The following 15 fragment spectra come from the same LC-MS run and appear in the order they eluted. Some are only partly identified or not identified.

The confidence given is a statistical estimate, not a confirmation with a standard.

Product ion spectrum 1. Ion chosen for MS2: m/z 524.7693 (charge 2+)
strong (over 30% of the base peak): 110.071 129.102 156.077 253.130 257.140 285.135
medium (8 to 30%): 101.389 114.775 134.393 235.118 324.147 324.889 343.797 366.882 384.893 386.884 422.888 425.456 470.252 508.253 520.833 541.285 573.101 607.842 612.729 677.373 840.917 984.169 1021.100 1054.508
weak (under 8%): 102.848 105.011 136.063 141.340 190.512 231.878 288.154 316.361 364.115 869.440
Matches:
- HFGKAPGTPH [0.90]
Modified residues: none
Bonds covered: 5 of 9
Precursor neutral mass: 1047.524 Da
Fragment matches: 110.071: imm(H), 156.077: y1, 235.118: y2-18, 253.130: y2, 257.140: a2, 285.135: b2, 324.147: b3-18, 470.252: b4, 508.253: y5, 541.285: b5

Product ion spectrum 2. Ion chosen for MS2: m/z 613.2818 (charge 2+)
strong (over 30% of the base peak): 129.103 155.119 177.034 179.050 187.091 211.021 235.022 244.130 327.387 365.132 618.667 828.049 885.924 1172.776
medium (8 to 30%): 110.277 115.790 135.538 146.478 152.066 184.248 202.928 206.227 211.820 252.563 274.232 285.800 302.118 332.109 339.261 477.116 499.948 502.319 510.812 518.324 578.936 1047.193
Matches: no reliable match
Precursor neutral mass: 1224.549 Da

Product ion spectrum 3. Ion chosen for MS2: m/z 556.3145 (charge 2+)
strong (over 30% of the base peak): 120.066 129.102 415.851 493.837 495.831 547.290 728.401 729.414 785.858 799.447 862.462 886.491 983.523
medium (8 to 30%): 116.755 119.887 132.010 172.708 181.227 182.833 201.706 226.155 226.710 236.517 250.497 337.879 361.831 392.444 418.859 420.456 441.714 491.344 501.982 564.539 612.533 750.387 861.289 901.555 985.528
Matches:
- KPSAPQGGRLT [0.95]
Modified residues: none
Bonds covered: 5 of 10
Precursor neutral mass: 1110.614 Da
Fragment matches: 120.066: y1, 226.155: b2, 728.401: y7, 799.447: y8, 862.462: b9-17, 886.491: y9, 983.523: y10

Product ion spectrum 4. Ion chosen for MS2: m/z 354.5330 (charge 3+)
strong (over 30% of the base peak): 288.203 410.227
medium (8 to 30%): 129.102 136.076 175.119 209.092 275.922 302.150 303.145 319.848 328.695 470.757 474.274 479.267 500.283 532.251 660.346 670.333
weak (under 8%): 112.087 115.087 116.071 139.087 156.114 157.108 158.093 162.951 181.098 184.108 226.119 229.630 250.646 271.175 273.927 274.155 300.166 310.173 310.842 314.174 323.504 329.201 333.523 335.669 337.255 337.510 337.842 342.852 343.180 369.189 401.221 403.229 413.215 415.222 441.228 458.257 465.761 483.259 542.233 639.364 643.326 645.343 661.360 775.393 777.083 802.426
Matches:
- NKYRPDLR [0.99]
Modified residues: none
Bonds covered: 7 of 7
Precursor neutral mass: 1060.577 Da
Fragment matches: 112.087: imm(R-17), 136.076: imm(Y), 157.108: y1-18, 158.093: y1-17, 175.119: y1, 226.119: b2-17, 250.646: y4^2+, 271.175: y2-17, 288.203: y2, 328.695: y5^2+, 369.189: int RPD, 401.221: y6-18^2+, 403.229: y3, 410.227: y6^2+, 465.761: y7-17^2+, 474.274: y7^2+, 483.259: y4-17, 500.283: y4, 532.251: int YRPD, 639.364: y5-17, 802.426: y6-17

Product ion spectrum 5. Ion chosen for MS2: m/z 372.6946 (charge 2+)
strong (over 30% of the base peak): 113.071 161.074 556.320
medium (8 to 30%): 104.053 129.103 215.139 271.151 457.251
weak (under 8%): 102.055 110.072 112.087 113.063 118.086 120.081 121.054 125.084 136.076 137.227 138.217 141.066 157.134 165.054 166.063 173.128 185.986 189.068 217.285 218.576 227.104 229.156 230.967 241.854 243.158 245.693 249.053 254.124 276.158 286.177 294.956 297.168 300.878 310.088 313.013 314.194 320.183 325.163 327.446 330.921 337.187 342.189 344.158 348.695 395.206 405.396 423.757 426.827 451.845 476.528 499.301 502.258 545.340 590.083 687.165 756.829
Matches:
- GMGGRAPV [0.85]
- something unlisted [0.15]
Modified residues: none
Bonds covered: 5 of 7
Precursor neutral mass: 743.375 Da
Fragment matches: 104.053: imm(M), 112.087: imm(R-17), 118.086: y1, 161.074: a2, 189.068: b2, 215.139: y2, 271.151: int GGR, 286.177: y3, 342.189: int GGRA, 499.301: y5, 556.320: y6

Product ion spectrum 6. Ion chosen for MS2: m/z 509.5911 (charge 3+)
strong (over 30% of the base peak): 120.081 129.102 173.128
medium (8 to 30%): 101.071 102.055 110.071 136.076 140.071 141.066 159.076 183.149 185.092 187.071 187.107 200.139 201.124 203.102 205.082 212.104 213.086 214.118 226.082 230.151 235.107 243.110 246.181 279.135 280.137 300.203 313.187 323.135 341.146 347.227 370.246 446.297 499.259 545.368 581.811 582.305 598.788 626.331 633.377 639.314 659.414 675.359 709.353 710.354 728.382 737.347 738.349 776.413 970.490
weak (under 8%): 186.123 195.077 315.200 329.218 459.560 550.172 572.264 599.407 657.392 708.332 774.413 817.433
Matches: no reliable match
Precursor neutral mass: 1525.751 Da

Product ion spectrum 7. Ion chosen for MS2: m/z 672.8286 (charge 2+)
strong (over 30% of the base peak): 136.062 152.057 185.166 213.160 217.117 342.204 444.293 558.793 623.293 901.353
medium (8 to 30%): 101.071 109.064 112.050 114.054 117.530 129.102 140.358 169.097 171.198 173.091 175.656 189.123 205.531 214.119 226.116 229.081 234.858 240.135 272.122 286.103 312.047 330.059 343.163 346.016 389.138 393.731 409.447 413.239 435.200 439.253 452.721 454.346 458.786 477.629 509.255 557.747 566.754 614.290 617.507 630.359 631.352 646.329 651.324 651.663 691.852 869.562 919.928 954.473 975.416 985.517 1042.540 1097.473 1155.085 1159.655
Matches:
- (+42.01)-ADGGSERADGRIV [0.99]
Modified residues: acetylation on the N-terminus
Bonds covered: 8 of 12
Precursor neutral mass: 1343.643 Da
Fragment matches: 114.054: b1, 213.160: y2-18, 229.081: b2, 286.103: b3, 393.731: y7^2+, 444.293: y4, 557.747: b11^2+, 558.793: y11^2+, 614.290: b12^2+, 630.359: y6, 901.353: b9, 985.517: y9-17, 1042.540: y10-17, 1097.473: b11-17

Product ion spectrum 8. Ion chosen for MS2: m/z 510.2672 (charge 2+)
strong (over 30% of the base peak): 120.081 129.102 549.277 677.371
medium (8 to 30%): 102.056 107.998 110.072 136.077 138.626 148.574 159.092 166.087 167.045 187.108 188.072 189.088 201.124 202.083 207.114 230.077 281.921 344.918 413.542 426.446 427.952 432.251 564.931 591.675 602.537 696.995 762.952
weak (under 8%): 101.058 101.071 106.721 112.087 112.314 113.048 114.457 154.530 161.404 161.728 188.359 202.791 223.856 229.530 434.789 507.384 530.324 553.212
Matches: not identified
Precursor neutral mass: 1018.520 Da

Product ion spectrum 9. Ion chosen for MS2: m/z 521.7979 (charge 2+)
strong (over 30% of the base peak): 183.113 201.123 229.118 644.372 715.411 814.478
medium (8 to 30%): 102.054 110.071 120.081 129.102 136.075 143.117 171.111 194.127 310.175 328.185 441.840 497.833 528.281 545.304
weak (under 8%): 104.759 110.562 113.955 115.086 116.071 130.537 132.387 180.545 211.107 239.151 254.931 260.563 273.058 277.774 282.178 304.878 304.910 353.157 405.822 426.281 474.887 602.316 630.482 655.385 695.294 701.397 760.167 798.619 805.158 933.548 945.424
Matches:
- EVVAVRQEL [0.90]
Modified residues: none
Bonds covered: 4 of 8
Precursor neutral mass: 1041.581 Da
Fragment matches: 102.054: a1, 143.117: int VA-28, 171.111: int VA, 201.123: a2, 211.107: b2-18, 229.118: b2, 310.175: b3-18, 328.185: b3, 426.281: int VAVR, 528.281: y4-17, 545.304: y4, 644.372: y5, 715.411: y6, 814.478: y7

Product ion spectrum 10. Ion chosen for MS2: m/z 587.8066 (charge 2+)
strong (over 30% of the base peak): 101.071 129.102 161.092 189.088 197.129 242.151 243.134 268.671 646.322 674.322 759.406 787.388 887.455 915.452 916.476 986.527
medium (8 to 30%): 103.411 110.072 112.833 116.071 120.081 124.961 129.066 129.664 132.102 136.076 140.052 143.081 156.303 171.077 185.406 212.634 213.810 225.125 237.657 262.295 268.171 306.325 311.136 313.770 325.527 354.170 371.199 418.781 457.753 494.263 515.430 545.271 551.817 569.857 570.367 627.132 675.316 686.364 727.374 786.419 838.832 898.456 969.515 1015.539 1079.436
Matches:
- TSAERELQQI [0.95]
Modified residues: none
Bonds covered: 6 of 9
Precursor neutral mass: 1173.599 Da
Fragment matches: 101.071: imm(Q), 132.102: y1, 161.092: a2, 171.077: b2-18, 189.088: b2, 242.151: y2-18, 243.134: y2-17, 371.199: y3-17, 545.271: b5, 674.322: b6, 759.406: a7, 787.388: b7, 887.455: a8, 898.456: y7-17, 915.452: b8, 969.515: y8-17, 986.527: y8

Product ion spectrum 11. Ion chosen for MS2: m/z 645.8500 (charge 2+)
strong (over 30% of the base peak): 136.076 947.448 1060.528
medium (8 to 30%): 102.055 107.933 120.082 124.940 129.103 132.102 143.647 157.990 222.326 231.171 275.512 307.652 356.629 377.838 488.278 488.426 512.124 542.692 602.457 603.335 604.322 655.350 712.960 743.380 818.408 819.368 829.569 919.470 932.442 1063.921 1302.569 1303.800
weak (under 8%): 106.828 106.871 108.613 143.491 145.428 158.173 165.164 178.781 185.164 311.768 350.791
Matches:
- KPPGTSSYEIVI [0.90]
Modified residues: none
Bonds covered: 4 of 11
Precursor neutral mass: 1289.685 Da
Fragment matches: 102.055: imm(E), 132.102: y1, 136.076: imm(Y), 231.171: y2, 818.408: b8, 947.448: b9, 1060.528: b10

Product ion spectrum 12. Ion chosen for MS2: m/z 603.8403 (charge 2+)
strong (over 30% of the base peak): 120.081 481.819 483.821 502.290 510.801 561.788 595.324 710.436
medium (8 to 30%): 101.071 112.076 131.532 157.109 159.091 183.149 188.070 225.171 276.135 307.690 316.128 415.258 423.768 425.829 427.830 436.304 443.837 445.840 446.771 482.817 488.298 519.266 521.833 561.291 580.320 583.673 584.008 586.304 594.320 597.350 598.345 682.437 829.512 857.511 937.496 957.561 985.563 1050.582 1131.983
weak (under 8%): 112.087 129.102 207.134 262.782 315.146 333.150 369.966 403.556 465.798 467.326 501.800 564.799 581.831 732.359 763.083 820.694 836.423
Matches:
- RITSRIFQW [0.98]
Modified residues: none
Bonds covered: 4 of 8
Precursor neutral mass: 1205.666 Da
Fragment matches: 101.071: imm(Q), 112.087: imm(R-17), 120.081: imm(F), 159.091: imm(W), 307.690: b5^2+, 315.146: y2-18, 316.128: y2-17, 501.800: b8^2+, 597.350: b5-17, 710.436: b6-17, 857.511: b7-17, 937.496: y7, 985.563: b8-17, 1050.582: y8

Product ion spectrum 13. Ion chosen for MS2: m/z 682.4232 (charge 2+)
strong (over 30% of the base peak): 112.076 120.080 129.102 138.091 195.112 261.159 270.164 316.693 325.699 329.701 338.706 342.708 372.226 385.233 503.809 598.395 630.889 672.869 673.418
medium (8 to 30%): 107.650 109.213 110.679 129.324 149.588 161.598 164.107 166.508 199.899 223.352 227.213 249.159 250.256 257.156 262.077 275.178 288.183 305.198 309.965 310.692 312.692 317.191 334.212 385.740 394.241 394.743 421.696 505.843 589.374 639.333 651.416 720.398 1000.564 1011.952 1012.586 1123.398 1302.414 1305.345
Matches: not identified
Precursor neutral mass: 1362.832 Da

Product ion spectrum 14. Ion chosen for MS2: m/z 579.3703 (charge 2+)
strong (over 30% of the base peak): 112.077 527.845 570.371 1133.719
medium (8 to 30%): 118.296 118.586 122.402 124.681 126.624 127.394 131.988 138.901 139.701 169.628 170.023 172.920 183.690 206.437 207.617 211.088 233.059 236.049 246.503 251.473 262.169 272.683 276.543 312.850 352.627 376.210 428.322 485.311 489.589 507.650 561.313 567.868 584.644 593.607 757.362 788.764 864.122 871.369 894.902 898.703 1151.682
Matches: unidentified
Precursor neutral mass: 1156.726 Da

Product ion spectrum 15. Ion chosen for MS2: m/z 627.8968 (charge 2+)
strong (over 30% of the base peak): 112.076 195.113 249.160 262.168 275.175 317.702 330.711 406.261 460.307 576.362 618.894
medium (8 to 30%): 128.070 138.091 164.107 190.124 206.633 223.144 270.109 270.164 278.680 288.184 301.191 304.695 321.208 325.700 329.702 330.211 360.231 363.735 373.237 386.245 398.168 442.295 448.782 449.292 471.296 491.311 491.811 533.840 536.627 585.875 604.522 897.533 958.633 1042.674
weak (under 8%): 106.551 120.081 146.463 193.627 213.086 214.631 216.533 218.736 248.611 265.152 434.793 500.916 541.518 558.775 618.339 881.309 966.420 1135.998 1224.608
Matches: no peptide assigned
Precursor neutral mass: 1253.779 Da

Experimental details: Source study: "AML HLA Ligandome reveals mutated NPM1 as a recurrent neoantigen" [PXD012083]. The origin of the sample is Homo sapiens. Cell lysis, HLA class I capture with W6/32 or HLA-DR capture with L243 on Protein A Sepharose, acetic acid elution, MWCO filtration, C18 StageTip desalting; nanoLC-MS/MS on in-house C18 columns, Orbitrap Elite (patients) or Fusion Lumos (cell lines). Experimental condition: material: peripheral blood mononuclear cells; clinical group: acute myeloid leukemia; extract: HLA-bound peptides (immunoprecipitation). No enzymatic digestion preceded the measurement of these peptides. Fragmentation: HCD.